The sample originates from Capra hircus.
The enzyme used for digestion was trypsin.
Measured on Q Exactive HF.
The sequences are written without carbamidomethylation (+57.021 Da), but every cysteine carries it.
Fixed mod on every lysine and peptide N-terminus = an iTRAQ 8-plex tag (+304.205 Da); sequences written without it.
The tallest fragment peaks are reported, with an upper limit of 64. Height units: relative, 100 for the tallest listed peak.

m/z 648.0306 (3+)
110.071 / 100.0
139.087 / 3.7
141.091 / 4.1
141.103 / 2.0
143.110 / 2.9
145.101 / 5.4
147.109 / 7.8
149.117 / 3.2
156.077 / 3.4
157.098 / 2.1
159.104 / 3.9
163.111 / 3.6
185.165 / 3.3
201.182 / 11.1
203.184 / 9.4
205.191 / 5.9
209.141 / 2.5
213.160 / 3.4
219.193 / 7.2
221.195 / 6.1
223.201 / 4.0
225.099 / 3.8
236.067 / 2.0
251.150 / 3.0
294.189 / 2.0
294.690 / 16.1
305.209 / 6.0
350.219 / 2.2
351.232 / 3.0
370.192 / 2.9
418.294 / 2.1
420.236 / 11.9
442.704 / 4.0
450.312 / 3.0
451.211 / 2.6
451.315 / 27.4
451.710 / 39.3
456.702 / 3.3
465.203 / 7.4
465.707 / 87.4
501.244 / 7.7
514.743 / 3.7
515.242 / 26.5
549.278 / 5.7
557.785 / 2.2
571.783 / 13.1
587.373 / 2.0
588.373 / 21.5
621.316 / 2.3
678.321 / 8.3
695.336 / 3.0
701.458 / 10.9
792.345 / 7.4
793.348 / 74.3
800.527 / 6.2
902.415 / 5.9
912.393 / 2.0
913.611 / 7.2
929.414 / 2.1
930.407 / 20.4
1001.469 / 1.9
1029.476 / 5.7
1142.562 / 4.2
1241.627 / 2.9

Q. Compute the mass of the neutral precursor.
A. Evaluating 3 × (m/z − 1.00728) gives 1941.070 Da.

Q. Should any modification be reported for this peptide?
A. No modification to report.

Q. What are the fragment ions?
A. 451.32 y1 +K; 588.37 y2 +H; 294.69 y2++; 701.46 y3 +L; 351.23 y3++; 800.53 y4 +V; 913.61 y5 +L; 420.24 b1 +D; 549.28 b2 +E; 678.32 b3 +E; 793.35 b4 +D; 930.41 b5 +H; 465.71 b5++; 1029.48 b6 +V; 515.24 b6++; 1142.56 b7 +L; 571.78 b7++; 1241.63 b8 +V; 621.32 b8++; 912.39 b5-H2O; 456.70 b5-H2O++; 902.42 a5; 185.17 internal VL-CO; 213.16 internal VL; 251.15 internal LH; 350.22 internal HVL; 110.07 imm. H; 305.21 intact tag

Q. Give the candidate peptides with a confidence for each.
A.
  DEEDHVLVLHK, confident